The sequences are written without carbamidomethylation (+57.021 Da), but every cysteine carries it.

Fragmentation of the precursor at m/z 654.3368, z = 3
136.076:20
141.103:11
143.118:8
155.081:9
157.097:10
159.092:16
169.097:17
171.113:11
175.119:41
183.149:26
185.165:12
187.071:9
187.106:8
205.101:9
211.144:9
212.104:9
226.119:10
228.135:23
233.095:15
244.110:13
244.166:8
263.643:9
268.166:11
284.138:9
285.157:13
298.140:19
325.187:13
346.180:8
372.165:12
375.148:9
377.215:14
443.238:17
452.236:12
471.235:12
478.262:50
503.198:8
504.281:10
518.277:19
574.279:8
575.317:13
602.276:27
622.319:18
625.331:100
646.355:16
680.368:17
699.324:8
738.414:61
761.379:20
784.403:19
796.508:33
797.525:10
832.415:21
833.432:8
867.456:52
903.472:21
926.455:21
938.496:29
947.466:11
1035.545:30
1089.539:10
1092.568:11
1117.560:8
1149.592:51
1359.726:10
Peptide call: VQGWMPLGGPAELFTTTR
Reliability: 0.99
Mods: none; Chemical formula: C89H137N23O25S; Calculated monoisotopic mass: 1959.9877 Da; Matched intensity: 70%; Cleavages seen: 15 of 17; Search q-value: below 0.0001; Taxon: Frankia alni
Ion assignments: y1 +R at 175.119 | y3 +TT at 377.215 | y4 +T at 478.262 | y5 +F at 625.331 | y6 +L at 738.414 | y7 +E at 867.456 | y8 +A at 938.496 | y9 +P at 1035.545 | y9 2+ at 518.277 | y10 +G at 1092.568 | y11 +G at 1149.592 | y13 +PL at 1359.726 | y13 2+ at 680.368 | b2 +VQ at 228.135 | b3 +G at 285.157 | b4 +W at 471.235 | b5 +M at 602.276 | b6 +P at 699.324 | b9 +LGG at 926.455 | a4 at 443.238 | a5 at 574.279 | int(PA-CO) at 141.103 | int(LG-CO) at 143.118 | int(GP) at 155.081 | int(PA) at 169.097 | int(LG) at 171.113 | int(PL-CO) at 183.149 | int(PL) at 211.144 | int(GGP) at 212.104 | int(GPA) at 226.119 | int(GW) at 244.110 | int(PLG) at 268.166 | int(PAE) at 298.140 | int(PLGG) at 325.187 | int(QGW) at 372.165 | int(GWM) at 375.148 | Imm-W at 159.092

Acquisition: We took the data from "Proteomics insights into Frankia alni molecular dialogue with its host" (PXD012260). The sample originates from Frankia alni ACN14a. Sample details: strain: ACN14a. Digestion enzyme: trypsin. Instrument = Q Exactive.